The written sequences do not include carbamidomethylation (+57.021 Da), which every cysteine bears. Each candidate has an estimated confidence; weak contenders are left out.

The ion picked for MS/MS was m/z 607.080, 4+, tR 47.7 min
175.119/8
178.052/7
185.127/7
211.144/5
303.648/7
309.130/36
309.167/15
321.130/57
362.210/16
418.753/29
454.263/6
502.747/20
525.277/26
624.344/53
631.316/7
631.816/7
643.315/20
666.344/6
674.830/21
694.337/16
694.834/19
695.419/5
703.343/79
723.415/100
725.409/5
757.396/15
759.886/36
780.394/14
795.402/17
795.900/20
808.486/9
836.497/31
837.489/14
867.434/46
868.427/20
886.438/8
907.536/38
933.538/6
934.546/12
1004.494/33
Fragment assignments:
175.119  y1 +R
780.394  y7
867.434  y8 +S
1004.494  y9 +H
502.747  y9 2+
631.316  y12 2+ +SGL
674.830  y13 2+ +S
703.343  y14 2+ +G
759.886  y15 2+ +L
795.402  y16 2+ +A
525.277  b5
624.344  b6 +V
723.415  b7 +V
362.210  b7 2+
836.497  b8 +L
418.753  b8 2+
907.536  b9 +A
694.337  y14-H2O 2+
694.834  y14-NH3 2+
695.419  a7
185.127  internal-LA
631.816  y12 2+ M+1
795.900  y16 2+ M+1
Best hit: VRPGDVVLALGSSGLHSNGYSLAR 99%
PTMs: none; Formula: C105H173N33O33; Intensity explained: 72%; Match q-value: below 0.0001; Organism: Amycolatopsis mediterranei; Observed mass: 2424.291 Da; Order not shown by the fragments: V1-D5, S13-L15, N18-A23

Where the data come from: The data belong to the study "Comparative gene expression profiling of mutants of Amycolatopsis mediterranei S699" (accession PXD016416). Organism(s): Amycolatopsis mediterranei S699. Sample details: material: cells. The digest was prepared with trypsin. Note that the instrument was Q Exactive.